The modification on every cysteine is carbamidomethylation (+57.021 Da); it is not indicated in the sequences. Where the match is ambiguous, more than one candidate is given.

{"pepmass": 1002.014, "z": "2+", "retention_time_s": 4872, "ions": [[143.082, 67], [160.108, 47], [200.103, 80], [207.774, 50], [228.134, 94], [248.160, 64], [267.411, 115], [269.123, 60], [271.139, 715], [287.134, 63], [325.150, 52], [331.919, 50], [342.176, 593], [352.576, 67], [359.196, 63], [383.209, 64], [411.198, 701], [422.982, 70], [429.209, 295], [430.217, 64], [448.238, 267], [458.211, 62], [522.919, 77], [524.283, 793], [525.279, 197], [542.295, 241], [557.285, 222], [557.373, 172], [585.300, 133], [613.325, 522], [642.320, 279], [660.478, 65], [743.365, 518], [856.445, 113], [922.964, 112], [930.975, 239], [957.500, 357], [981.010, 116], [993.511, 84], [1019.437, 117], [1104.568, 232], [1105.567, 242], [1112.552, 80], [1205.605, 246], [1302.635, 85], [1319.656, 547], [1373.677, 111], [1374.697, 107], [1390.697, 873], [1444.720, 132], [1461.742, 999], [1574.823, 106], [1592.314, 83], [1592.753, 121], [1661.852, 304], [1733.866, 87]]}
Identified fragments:
  248.160 y2 +TK
  448.238 y4 +AE
  585.300 y5 +H
  642.320 y6 +G
  743.365 y7 +T
  856.445 y8 +I
  957.500 y9 +T
  1104.568 y10 +F
  1205.605 y11 +T
  1319.656 y12 +N
  1390.697 y13 +A
  1461.742 y14 +A
  1574.823 y15 +L
  1661.852 y16 +S
  930.975 y18++ +QA
  143.082 b1 +[Carbamyl]-V
  271.139 b2 +Q
  342.176 b3 +A
  429.209 b4 +S
  542.295 b5 +L
  613.325 b6 +A
  359.196 y3-H2O
  1302.635 y12-NH3
  1373.677 y13-NH3
  1444.720 y14-NH3
  325.150 b3-NH3
  411.198 b4-H2O
  524.283 b5-H2O
  993.511 precursor-NH3++
  200.103 int QA
  269.123 int QAS-H2O
  287.134 int QAS
  1105.567 y10 13C
ID: [Carbamyl]-VQASLAANTFTITGHAETK, near certain
Chemical formula: C86H139N25O30; Explained intensity: 82%; Cleavages seen: 16 of 18; Protein match: Transcription factor BTF3 (BTF3, P20290); Location: 123-141; Taxon: Homo sapiens; Neutral mass: 2002.013 Da; Stretches of unproven order: A16-E17, T18-K19

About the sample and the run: The analysed material came from Homo sapiens. Digestion enzyme: trypsin. Fragment ions were generated by HCD.